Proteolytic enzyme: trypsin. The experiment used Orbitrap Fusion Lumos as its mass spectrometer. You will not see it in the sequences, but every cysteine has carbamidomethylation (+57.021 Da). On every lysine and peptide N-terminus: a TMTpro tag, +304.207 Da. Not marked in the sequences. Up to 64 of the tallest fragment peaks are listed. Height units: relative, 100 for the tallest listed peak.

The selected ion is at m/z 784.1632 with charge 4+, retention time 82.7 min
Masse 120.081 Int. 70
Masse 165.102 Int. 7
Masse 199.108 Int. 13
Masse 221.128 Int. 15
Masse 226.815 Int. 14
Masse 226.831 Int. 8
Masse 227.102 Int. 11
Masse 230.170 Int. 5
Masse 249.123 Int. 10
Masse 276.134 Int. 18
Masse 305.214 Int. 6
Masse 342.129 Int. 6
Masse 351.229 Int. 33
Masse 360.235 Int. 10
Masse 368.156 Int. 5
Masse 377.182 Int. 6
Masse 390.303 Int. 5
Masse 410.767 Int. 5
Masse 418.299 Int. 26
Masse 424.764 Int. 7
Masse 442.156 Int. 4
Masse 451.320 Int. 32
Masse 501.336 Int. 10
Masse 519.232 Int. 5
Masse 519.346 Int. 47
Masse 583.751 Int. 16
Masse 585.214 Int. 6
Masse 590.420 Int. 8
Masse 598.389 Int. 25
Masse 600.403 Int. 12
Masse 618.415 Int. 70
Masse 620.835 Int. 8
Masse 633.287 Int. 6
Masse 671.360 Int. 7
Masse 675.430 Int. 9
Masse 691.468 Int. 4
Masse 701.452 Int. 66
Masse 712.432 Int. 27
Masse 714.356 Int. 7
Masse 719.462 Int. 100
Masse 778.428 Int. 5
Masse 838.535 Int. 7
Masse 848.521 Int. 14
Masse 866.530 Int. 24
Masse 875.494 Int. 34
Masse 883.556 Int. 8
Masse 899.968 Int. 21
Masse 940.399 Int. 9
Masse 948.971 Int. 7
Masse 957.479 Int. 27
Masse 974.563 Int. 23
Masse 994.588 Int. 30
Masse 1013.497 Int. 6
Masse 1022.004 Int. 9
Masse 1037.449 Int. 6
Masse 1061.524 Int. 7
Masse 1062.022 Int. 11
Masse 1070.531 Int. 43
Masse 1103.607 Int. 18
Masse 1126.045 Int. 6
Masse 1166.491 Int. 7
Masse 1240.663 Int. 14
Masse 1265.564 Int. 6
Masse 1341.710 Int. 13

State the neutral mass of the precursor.
First m/z − 1.00728, then × 4: 3132.624 Da.

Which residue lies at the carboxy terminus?
Lysine, K.

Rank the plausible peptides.
LTVTFQPEN[+0.9840]GGETITHEVYNFK [98%]

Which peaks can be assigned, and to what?
120.08 is F immonium; 199.11 is internal PE-CO; 221.13 is internal TF-CO; 227.10 is internal PE; 249.12 is internal TF; 276.13 is internal FQ; 305.21 is whole tag; 342.13 is internal PEN[+0.9840]; 368.16 is internal THE; 377.18 is internal TFQ; 390.30 is a1; 418.30 is b1; 451.32 is y1; 501.34 is b2-H2O; 519.35 is b2; 585.21 is internal PEN[+0.9840]GGE; 590.42 is a3; 598.39 is y2; 600.40 is b3-H2O; 618.42 is b3; 620.84 is y7^2; 671.36 is y8^2; 691.47 is a4; 701.45 is b4-H2O; 712.43 is y3; 719.46 is b4; 778.43 is y10^2; 838.54 is a5; 848.52 is b5-H2O; 866.53 is b5; 875.49 is y4; 899.97 is y13^2; 948.97 is y14-NH3^2; 957.48 is y14^2; 974.56 is y5; 994.59 is b6; 1013.50 is y15-NH3^2; 1022.00 is y15^2; 1061.52 is y16-H2O^2; 1062.02 is y16-NH3^2; 1070.53 is y16^2; 1103.61 is y6; 1126.05 is y17-NH3^2; 1240.66 is y7; 1341.71 is y8

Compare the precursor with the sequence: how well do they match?
Calc. m/z 784.1639, error -0.9 ppm.

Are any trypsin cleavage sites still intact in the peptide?
It has none.